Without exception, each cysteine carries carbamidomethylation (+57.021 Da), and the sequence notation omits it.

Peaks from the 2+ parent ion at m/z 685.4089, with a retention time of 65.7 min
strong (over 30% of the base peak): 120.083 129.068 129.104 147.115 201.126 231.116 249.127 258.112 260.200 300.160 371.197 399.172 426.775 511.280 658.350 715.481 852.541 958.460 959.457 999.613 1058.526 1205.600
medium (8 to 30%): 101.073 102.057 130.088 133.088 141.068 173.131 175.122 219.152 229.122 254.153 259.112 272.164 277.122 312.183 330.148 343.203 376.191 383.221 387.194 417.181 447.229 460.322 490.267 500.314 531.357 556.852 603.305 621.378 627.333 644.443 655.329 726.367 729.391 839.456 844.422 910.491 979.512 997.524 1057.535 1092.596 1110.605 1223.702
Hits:
#1 GAEIFHALASILK (99%)
Elemental formula: C64H104N16O17
Share of listed intensity explained: 58%
Bonds covered: 11 of 12
Precursor neutral mass: 1368.803 Da
Cleavage: one end was not made by the enzyme
Peaks accounted for: 258.11 b(3), 120.08 imm. F, 999.61 y(9), 852.54 y(8), 147.12 y(1), 260.20 y(2), 715.48 y(7), 129.07 b(2), 201.13 int. SI, 129.10 y(1)-H2O, 426.78 y(8)²⁺, 371.20 b(4), 1092.60 b(11)-H2O, 500.31 y(9)²⁺, 130.09 y(1)-NH3, 343.20 a(4), 997.52 b(10), 726.37 b(7), 173.13 int. SI-CO, 644.44 y(6), 979.51 b(10)-H2O, 910.49 b(9), 655.33 b(6), 102.06 imm. E, 556.85 y(10)²⁺, 531.36 y(5), 621.38 y(11)²⁺, 839.46 b(8), 254.15 int. LAS-H2O, 272.16 int. LAS, 101.07 a(2), 627.33 a(6), 1223.70 b(12), 460.32 y(4), 1110.61 b(11)

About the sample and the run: Sample details: material: bacterial cells; medium: meat simulation medium; time: exponential growth phase. The peptides come from proteins digested with trypsin. Acquisition: HCD on Q Exactive HF-X.